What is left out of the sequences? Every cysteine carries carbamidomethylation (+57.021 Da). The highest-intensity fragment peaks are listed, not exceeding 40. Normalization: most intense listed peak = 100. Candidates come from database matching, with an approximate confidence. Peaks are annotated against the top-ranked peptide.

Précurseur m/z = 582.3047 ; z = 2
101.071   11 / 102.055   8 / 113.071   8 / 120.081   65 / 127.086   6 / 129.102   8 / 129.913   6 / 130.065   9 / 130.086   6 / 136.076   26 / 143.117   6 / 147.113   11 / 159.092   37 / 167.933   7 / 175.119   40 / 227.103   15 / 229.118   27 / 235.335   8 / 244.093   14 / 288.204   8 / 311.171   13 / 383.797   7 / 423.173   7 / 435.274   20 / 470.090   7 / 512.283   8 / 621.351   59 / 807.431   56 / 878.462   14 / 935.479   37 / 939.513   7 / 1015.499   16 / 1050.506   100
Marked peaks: y1 = 175.119, y2 = 288.204, y3 = 435.274, y4 = 621.351, y5 = 807.431, y6 = 878.462, y7 = 935.479, y8 = 1050.506, b2 = 229.118, int DGA = 244.093, F immonium = 120.081, W immonium = 159.092
Possible sequences:
- LDGAWWFLR	firm
Modifications: none
Molecular formula: C58H78N14O12
Theoretical neutral mass: 1162.5924 Da
Bonds covered: 8 of 8
Protein match: Tubulointerstitial nephritis antigen-like (TINAGL1, Q9GZM7)
Protein's organism: Homo sapiens
Residues the ladder does not order: none

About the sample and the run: Sample: Homo sapiens. Sample details: material: tumor tissue; clinical group: papillary craniopharyngioma. Protein cleavage by trypsin. Recorded with HCD fragmentation (instrument: Q Exactive Plus).